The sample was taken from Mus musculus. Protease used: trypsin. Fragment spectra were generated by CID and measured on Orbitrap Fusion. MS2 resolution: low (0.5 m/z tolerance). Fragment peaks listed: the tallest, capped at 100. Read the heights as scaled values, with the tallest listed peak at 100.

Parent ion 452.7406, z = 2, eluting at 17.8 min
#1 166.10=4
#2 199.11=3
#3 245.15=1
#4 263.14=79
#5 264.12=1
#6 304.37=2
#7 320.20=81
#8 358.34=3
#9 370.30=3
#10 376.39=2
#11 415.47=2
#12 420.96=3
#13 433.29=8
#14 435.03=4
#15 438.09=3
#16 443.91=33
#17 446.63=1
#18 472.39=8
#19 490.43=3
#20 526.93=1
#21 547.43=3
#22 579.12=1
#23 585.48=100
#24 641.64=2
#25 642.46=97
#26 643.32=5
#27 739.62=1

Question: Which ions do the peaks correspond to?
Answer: 166.10 [y1]; 263.14 [y2]; 320.20 [y3]; 433.29 [y4]; 490.43 [y5]; 547.43 [y6]; 358.34 [b1]; 472.39 [b3]; 585.48 [b4]; 642.46 [b5]; 739.62 [b6]; 245.15 [y2-H2O]; 443.91 [prec-H2O²⁺]; 643.32 [b5+i]

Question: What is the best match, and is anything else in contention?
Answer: (+229.16)-QGGLGPM(+15.99) [very high]

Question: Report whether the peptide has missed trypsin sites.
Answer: It has none.

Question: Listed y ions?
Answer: y1, y2, y3, y4, y5 and y6.

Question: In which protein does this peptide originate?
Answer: Peroxiredoxin-1 (Prdx1, P35700), residues 94 to 100.

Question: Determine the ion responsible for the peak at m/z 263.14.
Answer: You are looking at y2 at m/z 263.14, which corresponds to the last 2 residues (PM), charge 1+.